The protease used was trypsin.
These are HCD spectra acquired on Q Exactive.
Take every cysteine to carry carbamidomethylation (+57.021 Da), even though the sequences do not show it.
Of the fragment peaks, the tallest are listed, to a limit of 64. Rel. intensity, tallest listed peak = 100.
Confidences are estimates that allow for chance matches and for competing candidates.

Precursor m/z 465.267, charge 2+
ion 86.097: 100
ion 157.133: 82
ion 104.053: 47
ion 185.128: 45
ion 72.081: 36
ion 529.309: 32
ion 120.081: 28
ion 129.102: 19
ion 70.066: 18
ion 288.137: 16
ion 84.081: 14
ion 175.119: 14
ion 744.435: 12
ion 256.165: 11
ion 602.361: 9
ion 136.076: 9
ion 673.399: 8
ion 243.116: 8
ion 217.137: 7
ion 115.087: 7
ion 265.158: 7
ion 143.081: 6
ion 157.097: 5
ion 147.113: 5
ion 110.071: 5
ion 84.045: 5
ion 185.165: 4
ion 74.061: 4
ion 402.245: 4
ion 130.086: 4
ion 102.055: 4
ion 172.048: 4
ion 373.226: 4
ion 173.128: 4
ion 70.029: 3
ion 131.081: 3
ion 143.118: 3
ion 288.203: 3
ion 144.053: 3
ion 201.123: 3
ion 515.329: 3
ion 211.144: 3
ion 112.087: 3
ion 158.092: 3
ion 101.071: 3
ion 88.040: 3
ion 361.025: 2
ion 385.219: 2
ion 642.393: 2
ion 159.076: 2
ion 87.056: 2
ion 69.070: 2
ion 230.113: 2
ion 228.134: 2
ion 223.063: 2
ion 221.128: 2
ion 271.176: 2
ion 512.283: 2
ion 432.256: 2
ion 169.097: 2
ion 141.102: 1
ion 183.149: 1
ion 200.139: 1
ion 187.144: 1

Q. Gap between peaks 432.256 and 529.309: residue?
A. Spacing 97.053 -> proline (P), residue mass 97.053.

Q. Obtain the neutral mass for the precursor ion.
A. Subtract 1.00728 from the m/z and multiply the result by 2: 928.519 Da.

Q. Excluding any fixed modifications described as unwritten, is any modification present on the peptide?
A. No, none.

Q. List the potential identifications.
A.
#1 VGMIPASVR (confidence 99%)

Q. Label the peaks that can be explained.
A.
m/z 70.07: imm P
m/z 72.08: imm V
m/z 86.10: imm L/I
m/z 104.05: imm M
m/z 112.09: imm R-NH3
m/z 129.10: a2
m/z 131.08: internal-AS-CO
m/z 141.10: internal-PA-CO
m/z 157.10: b2
m/z 158.09: y1-NH3
m/z 159.08: internal-AS
m/z 169.10: internal-PA
m/z 175.12: y1
m/z 183.15: internal-IP-CO
m/z 211.14: internal-IP
m/z 265.16: y5^2+
m/z 288.14: b3
m/z 432.26: y4
m/z 512.28: y5-NH3
m/z 529.31: y5
m/z 642.39: y6
Likely co-fragmented peptide: ALAASINLR, charge 2, m/z 464.78; its peaks: b2 185.13, b3 256.17, y2 288.20, y3 402.25, y4 515.33, y5 602.36, y6 673.40, y7 744.44